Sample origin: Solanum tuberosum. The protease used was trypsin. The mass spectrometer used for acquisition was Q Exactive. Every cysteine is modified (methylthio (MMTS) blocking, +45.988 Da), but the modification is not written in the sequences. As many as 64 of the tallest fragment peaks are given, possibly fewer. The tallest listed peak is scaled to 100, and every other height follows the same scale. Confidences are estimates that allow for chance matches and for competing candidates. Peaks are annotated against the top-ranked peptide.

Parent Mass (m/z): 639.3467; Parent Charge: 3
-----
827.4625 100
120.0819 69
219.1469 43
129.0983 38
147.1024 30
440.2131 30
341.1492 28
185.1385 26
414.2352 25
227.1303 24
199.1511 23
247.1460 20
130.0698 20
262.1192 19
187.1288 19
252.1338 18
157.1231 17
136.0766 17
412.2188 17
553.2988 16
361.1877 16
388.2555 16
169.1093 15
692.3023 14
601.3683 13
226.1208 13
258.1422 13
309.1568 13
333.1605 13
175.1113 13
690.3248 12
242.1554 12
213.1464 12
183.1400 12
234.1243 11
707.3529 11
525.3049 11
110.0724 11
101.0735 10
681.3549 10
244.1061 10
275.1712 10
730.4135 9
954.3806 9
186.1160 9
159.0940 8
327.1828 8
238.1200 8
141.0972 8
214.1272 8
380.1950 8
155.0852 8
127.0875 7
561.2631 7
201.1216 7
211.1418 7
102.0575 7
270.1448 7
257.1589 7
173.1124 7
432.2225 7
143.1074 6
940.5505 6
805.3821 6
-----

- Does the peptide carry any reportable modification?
  Modifications to report: none.

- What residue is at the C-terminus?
  Lysine, symbol K.

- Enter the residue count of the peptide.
  18 amino acid residues.

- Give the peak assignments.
  275.1712 is y2 +QK, 388.2555 is y3 +L, 601.3683 is y5 +NV, 730.4135 is y6 +E, 827.4625 is y7 +P, 414.2352 is y7^2, 940.5505 is y8 +L, 247.1460 is b2 +VF, 361.1877 is b3 +N, 707.3529 is b7, 257.1589 is y2-H2O, 258.1422 is y2-NH3, 186.1160 is y3-NH3^2, 690.3248 is b7-NH3, 219.1469 is a2, 226.1208 is internal-AGP, 252.1338 is internal-PAT-H2O, 270.1448 is internal-PAT, 341.1492 is internal-PEN, 440.2131 is internal-PENV, 553.2988 is internal-PENVL, 681.3549 is internal-PENVLQ, 120.0819 is F immonium

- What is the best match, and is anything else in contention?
  VFNFAAGPATLPENVLQK
Est. probability: 0.99

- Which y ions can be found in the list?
  y2, y3, y5, y6, y7 and y8.

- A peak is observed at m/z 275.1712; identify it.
  m/z 275.1712 represents y2, namely the last 2 residues (QK), charge 1+.

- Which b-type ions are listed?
  b2, b3 and b7.

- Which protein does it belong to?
  Phosphoserine aminotransferase (KY290_014895, A0ABQ7VR00), residues 78 to 95 (other genes whose proteins hold it: 1).